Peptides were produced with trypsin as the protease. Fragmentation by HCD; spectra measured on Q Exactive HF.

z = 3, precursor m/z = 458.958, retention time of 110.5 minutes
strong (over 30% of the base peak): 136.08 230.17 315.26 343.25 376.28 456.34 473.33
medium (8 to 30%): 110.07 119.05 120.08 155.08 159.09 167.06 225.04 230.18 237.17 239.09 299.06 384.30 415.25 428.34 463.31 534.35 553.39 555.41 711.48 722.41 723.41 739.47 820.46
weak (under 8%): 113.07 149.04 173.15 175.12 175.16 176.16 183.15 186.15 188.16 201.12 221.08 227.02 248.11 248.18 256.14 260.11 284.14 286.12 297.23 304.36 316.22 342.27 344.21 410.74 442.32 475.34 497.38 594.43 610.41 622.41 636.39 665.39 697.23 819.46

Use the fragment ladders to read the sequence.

Neutral precursor mass: 1373.852 Da, from m/z 458.958 at charge 3+.

y series, reading in from the C-terminus, initial value water plus a proton (19.018):
y1 376.28: +357.26 = K(+229.16)
y2 473.33: +97.05 = P
y3 636.39: +163.06 = Y
Beyond the last y ion, up to the whole peptide (MH+): 738.47 = a gap, not read here

b fragments, read from the N-terminus, starting with one proton (1.007):
b1 343.25: +342.24 = L/I with the terminal +229.16
b2 456.34: +113.09 = L/I
b3 553.39: +97.05 = P
b4 739.47: +186.08 = W
MH+ less water exceeds the last b ion by 617.38, corresponding to a gap, not read here

Match = [+229.1629]-ILPWYPK[+229.1629], mass (calc.) = 1373.848 Da. Caveat: nothing in these steps tells L from I.

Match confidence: 0.98
Ion assignments:
376.28 → y1
473.33 → y2
237.17 → y2^2+
636.39 → y3
343.25 → b1
456.34 → b2
553.39 → b3
739.47 → b4
315.26 → a1
428.34 → a2
711.48 → a4
256.14 → internal-PW-CO
284.14 → internal-PW
136.08 → immonium Y
159.09 → immonium W
230.17 → tag ion